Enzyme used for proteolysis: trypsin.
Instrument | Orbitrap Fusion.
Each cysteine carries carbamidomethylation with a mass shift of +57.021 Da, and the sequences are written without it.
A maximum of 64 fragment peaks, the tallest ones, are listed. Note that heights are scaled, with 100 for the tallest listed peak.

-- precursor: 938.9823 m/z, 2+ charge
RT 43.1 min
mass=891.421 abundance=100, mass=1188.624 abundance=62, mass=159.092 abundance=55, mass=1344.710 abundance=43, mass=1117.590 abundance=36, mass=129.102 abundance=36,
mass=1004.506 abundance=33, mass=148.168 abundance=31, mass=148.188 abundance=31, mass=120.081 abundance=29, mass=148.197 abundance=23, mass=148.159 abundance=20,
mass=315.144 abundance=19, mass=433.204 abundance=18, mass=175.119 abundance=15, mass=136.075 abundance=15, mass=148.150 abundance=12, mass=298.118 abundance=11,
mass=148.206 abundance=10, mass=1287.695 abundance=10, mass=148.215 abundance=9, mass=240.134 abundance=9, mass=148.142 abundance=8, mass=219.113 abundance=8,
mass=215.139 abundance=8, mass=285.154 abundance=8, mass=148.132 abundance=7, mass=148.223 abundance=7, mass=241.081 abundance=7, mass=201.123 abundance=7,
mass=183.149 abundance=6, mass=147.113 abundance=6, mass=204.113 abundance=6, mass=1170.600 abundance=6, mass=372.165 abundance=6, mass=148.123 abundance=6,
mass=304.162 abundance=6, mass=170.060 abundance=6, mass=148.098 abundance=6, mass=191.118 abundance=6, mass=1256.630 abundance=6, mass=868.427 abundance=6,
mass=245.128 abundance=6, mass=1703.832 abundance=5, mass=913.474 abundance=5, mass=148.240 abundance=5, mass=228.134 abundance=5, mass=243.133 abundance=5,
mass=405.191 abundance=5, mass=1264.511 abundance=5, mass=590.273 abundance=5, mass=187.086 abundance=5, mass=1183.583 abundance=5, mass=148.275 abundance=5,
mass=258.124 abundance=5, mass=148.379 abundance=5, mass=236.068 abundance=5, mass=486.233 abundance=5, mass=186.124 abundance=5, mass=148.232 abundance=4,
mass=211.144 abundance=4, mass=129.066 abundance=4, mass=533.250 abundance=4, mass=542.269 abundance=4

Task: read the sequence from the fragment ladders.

The precursor has m/z 938.9823 and charge 2+, which gives a neutral mass of 1875.950 Da.

The y ions, taken from the C-terminus, build up from water plus a proton (19.018):
y1 175.119: +156.101 = R
y2 304.162: +129.043 = E
y3 433.204: +129.042 = E
y ion 891.421: +458.217 = a stretch that the mass alone does not identify
y ion 1004.506: +113.085 = L/I
y ion 1117.590: +113.084 = L/I
y ion 1188.624: +71.034 = A
y ion 1287.695: +99.071 = V
y ion 1344.710: +57.015 = G
From the final y ion to the full peptide (MH+): 532.25 = a stretch that the mass alone does not identify

Series: b; read from: N-terminus; start: a proton (1.007):
b2 219.113: +218.106 = a mass that would fit A + F
b3 405.191: +186.078 = W
b4 533.250: +128.059 = Q
b5 590.273: +57.023 = G

Sequence with mass gaps: [218.106]WQGVALL[458.217]EER. Mass does not tell L from I, so L stands for either.

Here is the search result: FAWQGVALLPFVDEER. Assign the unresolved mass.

Gap 218.106 -> FA (218.106)
Gap 458.217 -> PFVD (458.217)
Peptide mass: 1875.952 Da (calculated).

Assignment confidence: almost certain, 99%
What each peak is: 175.119 y1, 304.162 y2, 433.204 y3, 891.421 y7, 1004.506 y8, 1117.590 y9, 1188.624 y10, 1287.695 y11, 1344.710 y12, 219.113 b2, 405.191 b3, 533.250 b4, 590.273 b5, 191.118 a2, 183.149 LP-CO internal, 211.144 LP internal, 228.134 GVA internal, 245.128 PF internal, 258.124 AW internal, 285.154 QGV internal, 315.144 WQ internal, 372.165 WQG internal, 120.081 imm(F), 159.092 imm(W)